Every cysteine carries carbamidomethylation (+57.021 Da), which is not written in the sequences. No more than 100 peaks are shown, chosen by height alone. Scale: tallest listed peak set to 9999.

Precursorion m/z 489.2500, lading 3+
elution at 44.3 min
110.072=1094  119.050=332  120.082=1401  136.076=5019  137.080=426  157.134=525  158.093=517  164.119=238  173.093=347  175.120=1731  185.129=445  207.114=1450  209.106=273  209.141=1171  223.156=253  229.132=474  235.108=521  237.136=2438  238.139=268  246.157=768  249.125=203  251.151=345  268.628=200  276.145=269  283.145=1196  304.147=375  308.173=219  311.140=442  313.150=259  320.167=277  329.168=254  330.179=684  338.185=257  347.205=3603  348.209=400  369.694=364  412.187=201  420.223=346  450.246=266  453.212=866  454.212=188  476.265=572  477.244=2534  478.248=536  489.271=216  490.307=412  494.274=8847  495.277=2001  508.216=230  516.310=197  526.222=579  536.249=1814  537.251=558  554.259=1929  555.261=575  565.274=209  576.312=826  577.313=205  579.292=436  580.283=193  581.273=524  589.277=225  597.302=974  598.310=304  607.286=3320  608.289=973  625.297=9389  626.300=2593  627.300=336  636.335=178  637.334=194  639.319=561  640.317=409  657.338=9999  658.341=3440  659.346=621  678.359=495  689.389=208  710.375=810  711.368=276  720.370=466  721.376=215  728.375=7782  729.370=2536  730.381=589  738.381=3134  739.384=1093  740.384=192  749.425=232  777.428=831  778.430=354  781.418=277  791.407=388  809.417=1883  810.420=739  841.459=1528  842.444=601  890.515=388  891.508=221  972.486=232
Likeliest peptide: HVTDTALAYFTAR
Estimated confidence: 90%
Modified residues: none; Chemical formula: C66H100N18O20; Theoretical neutral mass: 1464.7361 Da; Precursor mass error: -5.4 ppm; Explained intensity: 85%; Backbone bonds with an ion: 11 of 12; Protein match: F-box/LRR-repeat protein 16 (FBXL16, Q8N461); Organism: Homo sapiens
Peak assignments: 657.338 y5 | 625.297 b6 | 494.274 y4 | 728.375 y6 | 136.076 immonium Y | 347.205 y3 | 658.341 y5 13C | 607.286 b6-H2O | 738.381 b7 | 626.300 b6 13C | 477.244 y4-NH3 | 237.136 b2 | 495.277 y4 13C | 554.259 b5 | 809.417 b8 | 536.249 b5-H2O | 175.120 y1 | 841.459 y7 | 207.114 int AY-CO | 120.082 immonium F | 283.145 int YF-CO | 209.141 a2 | 110.072 immonium H | 739.384 b7 13C | 597.302 a6 | 608.289 b6-H2O 13C | 453.212 b4 | 246.157 y2 | 810.420 b8 13C | 330.179 y3-NH3 | 659.346 y5 13C2 | 555.261 b5 13C | 476.265 y4-H2O | 537.251 b5-H2O 13C | 478.248 y4-NH3 13C | 157.134 int AL-CO | 235.108 int AY | 158.093 y1-NH3 | 229.132 y2-NH3 | 720.370 b7-H2O | 185.129 int AL | 311.140 int YF | 137.080 immonium Y 13C | 348.209 y3 13C | 791.407 b8-H2O | 304.147 b6-H2O²⁺ | 369.694 b7²⁺ | 173.093 int TA | 627.300 b6 13C2 | 598.310 a6 13C | 238.139 b2 13C | 313.150 b6²⁺ | 338.185 b3 | 972.486 b9 | 721.376 b7-H2O 13C | 249.125 int FT | 412.187 int YFT | 268.628 b5-H2O²⁺ | 740.384 b7 13C2 | 454.212 b4 13C

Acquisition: This one is from Homo sapiens. Ions fragmented via HCD.